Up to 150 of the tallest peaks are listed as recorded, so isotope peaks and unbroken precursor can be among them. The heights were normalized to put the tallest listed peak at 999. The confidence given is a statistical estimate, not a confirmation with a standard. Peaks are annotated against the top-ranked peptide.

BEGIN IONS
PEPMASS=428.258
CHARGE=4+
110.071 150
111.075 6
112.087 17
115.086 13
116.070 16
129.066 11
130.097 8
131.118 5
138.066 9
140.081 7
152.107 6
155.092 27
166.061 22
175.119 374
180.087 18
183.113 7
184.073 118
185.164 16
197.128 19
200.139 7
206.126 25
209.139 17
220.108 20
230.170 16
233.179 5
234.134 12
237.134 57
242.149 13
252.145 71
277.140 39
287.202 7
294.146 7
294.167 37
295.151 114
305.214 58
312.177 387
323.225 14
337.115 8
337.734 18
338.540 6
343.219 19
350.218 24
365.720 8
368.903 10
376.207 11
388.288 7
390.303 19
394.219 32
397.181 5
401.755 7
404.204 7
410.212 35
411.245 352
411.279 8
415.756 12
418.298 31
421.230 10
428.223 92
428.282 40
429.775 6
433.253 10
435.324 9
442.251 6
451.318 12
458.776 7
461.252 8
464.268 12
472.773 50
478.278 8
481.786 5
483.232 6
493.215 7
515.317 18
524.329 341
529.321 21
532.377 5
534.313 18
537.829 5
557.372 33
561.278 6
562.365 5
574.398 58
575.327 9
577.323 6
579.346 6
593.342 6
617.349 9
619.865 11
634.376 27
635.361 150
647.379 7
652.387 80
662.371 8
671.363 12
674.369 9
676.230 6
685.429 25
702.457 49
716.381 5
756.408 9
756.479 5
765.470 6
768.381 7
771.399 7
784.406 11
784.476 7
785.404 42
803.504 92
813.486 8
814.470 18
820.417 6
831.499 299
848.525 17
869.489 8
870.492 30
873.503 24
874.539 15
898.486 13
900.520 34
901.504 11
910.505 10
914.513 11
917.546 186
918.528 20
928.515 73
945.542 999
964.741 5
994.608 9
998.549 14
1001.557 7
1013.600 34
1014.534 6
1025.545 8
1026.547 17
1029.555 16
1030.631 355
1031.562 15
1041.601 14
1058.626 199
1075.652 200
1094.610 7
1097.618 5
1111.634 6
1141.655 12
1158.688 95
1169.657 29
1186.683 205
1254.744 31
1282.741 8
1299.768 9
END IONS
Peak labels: y(1) +R (175.119) | y(2) +H (312.177) | y(3) +V (411.245) | y(3)++ (206.126) | y(4) +L (524.329) | y(5) +Q (652.387) | y(6) +L (765.470) | b(1) +[TMTpro]-L (418.298) | b(2) +R (574.398) | b(3) +Q (702.457) | b(4) +E (831.499) | b(5) +N (945.542) | b(6) +L (1058.626) | b(7) +Q (1186.683) | b(8) +L (1299.768) | y(2)-H2O (294.167) | y(2)-NH3 (295.151) | y(3)-NH3 (394.219) | y(5)-NH3 (635.361) | b(2)-NH3 (557.372) | b(3)-NH3 (685.429) | b(3)-NH3++ (343.219) | b(4)-H2O (813.486) | b(4)-NH3 (814.470) | b(5)-NH3 (928.515) | b(5)-H2O++ (464.268) | b(6)-NH3 (1041.601) | b(7)-NH3 (1169.657) | b(8)-NH3 (1282.741) | a(1) (390.303) | a(4) (803.504) | a(5) (917.546) | a(6) (1030.631) | a(7) (1158.688) | int. VH-CO (209.139) | int. VH (237.134) | int. LQ (242.149) | int. LVH (350.218) | int. QLVH (478.278) | Imm-H (110.071) | Imm-R-NH3 (112.087) | tag ion (305.214) | Imm-H iso1 (111.075)
Possible peptides:
1. [TMTpro]-LRQENLQLVHR, high
PTMs: a TMTpro tag on the N-terminus | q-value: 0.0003 | Protein: Rab11 family-interacting protein 3 (Rab11fip3, Q8CHD8) | Position in protein: 781-791 | Neutral mass: 1709.003 Da

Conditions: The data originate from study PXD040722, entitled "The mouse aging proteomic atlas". The analysed material came from Mus musculus. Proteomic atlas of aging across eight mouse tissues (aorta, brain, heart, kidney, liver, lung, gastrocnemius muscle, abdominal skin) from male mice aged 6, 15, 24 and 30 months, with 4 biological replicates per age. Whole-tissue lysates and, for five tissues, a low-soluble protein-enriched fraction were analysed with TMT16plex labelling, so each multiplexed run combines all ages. Tissue pulverised in liquid nitrogen; whole-tissue lysate in Laemmli buffer or low-soluble fraction after SDS/water washes; S-Trap trypsin digestion, TMT16plex labelling, high-pH RP fractionation; nano-LC C18 on Orbitrap Fusion Lumos, positive DDA. Experimental condition: strain: C57BL/6J; genotype: wild type; mixed in run: ages 6, 15, 24 and 30 months. Enzyme: trypsin. The measurements were made on Orbitrap Fusion Lumos.